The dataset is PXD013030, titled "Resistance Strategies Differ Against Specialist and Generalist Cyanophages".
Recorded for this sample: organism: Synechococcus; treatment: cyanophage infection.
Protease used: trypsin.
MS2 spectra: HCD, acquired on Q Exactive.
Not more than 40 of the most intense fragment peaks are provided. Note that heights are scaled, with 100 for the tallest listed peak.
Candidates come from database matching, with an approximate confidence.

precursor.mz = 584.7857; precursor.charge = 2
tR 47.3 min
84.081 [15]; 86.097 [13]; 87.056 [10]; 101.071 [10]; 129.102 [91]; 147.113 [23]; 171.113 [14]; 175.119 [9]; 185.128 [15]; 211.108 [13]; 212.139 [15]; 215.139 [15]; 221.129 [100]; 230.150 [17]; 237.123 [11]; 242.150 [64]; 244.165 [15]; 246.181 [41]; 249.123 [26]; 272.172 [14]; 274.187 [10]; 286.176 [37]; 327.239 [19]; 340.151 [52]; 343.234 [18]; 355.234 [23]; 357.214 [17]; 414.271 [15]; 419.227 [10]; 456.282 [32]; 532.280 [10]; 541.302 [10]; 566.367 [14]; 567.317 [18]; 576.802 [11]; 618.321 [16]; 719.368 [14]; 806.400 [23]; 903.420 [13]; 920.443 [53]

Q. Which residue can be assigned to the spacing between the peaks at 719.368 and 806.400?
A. The peaks are 87.032 apart, matching serine (S) with residue mass 87.032.

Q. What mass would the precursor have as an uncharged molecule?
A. The expression (m/z − 1.00728) × 2 evaluates to 1167.557 Da.

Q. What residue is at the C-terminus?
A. Residue: lysine (K).

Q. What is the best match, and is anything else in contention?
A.
- TFNSTAQGSQK, probability 0.99

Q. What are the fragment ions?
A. {"147.113": "y1", "419.227": "y4", "618.321": "y6", "719.368": "y7", "806.400": "y8", "920.443": "y9", "249.123": "b2", "129.102": "y1-18", "903.420": "y9-17", "221.129": "a2", "84.081": "Imm-K-17", "87.056": "Imm-N", "101.071": "Imm-Q"}

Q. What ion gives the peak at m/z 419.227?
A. Assignment for m/z 419.227: y4, i.e. the last 4 residues (GSQK), charge 1+.

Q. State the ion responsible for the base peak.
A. m/z 221.129 is due to a2, that is, the first 2 residues (TF), charge 1+, minus CO.

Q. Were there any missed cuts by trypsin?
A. No missed sites.